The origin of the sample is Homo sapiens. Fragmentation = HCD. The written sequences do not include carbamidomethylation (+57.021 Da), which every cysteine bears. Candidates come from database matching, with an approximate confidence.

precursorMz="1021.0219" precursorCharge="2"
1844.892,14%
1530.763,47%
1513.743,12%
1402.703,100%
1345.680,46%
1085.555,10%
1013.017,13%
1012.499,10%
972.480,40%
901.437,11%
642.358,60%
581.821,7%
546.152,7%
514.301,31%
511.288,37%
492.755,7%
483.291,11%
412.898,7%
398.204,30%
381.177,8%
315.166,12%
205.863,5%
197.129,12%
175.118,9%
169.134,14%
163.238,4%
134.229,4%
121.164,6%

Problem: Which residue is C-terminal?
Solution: Arginine, symbol R.

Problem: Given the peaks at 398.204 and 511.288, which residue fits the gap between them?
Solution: Taking the difference yields 113.084, in agreement with leucine or isoleucine (L/I), residue mass 113.084.

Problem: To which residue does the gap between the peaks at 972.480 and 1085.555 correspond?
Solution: Observed difference: 113.075. Matching residue: leucine or isoleucine (L/I). Residue mass: 113.084.

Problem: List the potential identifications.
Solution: {"PVSNLQGPYLASGDQPLER": "secure, 99%"}

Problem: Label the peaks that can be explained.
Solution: 169.13 is a2+, 175.12 is y1+, 197.13 is b2+, 315.17 is int(SNL), 381.18 is b4-NH3+, 398.20 is b4+, 483.29 is a5+, 511.29 is b5+, 514.30 is y4+, 642.36 is y5+, 901.44 is y8+, 972.48 is y9+, 1012.50 is parent-NH3++, 1085.56 is y10+, 1345.68 is y12+, 1402.70 is y13+, 1513.74 is y14-NH3+, 1530.76 is y14+, 1844.89 is y17+

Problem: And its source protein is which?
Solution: Voltage-dependent L-type calcium channel subunit beta-1 (CACNB1, Q02641), residues 439 to 457.

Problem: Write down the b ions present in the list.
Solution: b2, b4 and b5.